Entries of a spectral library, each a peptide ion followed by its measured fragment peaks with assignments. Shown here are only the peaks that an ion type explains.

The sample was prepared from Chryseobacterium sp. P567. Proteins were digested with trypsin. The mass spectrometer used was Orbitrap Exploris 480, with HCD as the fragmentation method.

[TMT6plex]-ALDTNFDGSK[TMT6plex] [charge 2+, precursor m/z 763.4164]
[120.081 5][imm(F)] [230.170 100][whole tag] [273.212 17][a1] [301.207 34][b1] [376.275 32][y1] [386.297 6][a2] [414.291 19][b2] [463.308 6][y2]
[520.333 72][y3] [529.318 64][b3] [630.366 10][b4] [635.356 14][y4] [744.409 15][b5] [754.410 19][precursor-H2O 2+] [754.906 26][precursor-NH3 2+] [782.422 16][y5]
[863.480 6][a6] [891.474 11][b6] [896.467 12][y6] [997.515 39][y7] [1006.503 51][b7] [1063.519 4][b8] [1112.541 21][y8] [1122.556 4][a9]
[1150.559 9][b9] [1225.628 14][y9]
Confidence: high, 99%

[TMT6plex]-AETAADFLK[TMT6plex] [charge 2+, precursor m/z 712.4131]
[120.081 6][imm(F)] [230.170 100][whole tag] [273.213 17][a1] [301.207 32][b1] [359.157 1][internal-TAAD] [376.276 55][y1] [402.255 14][a2] [430.250 39][b2]
[489.360 21][y2] [503.301 7][a3] [531.297 24][b3] [574.340 6][a4] [584.322 2][b4-H2O] [602.335 28][b4] [636.428 67][y3] [645.377 4][a5]
[673.371 20][b5] [703.408 17][precursor-H2O 2+] [734.426 1][y4-NH3] [751.456 19][y4] [770.384 3][b6-H2O] [788.398 92][b6] [822.491 21][y5] [893.529 19][y6]
[907.472 4][a7] [935.466 30][b7] [976.564 2][y7-H2O] [994.576 22][y7] [1020.557 4][a8] [1048.550 24][b8] [1105.609 3][y8-H2O] [1123.619 20][y8]
Confidence: high, 99%